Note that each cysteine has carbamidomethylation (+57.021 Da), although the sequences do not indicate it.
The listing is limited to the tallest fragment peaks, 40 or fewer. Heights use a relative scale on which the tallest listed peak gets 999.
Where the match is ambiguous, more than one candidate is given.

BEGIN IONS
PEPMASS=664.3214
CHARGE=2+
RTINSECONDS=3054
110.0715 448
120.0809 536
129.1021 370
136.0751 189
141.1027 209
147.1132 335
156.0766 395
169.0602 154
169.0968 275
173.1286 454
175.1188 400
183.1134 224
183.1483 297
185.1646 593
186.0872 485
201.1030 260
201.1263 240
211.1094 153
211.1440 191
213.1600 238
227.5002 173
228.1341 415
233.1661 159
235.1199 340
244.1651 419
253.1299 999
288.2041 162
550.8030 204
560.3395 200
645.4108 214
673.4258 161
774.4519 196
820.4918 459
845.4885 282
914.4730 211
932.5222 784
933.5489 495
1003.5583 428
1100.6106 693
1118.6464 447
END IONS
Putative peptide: ANPMSNFSLLPH
Conf.: 75%
Other possibilities: none found
What each peak is:
mz,ion
156.0766,y1
253.1299,y2
914.4730,y8
186.0872,b2
235.1199,y2-H2O
169.0602,b2-NH3
110.0715,H immonium
120.0809,F immonium

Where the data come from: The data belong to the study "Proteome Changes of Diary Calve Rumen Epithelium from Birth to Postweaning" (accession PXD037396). Taxonomy: Bos taurus. Sample details: strain: Holstein; material: rumen epithelium. The proteins had been digested by trypsin. Which instrument and fragmentation? Q Exactive HF and HCD.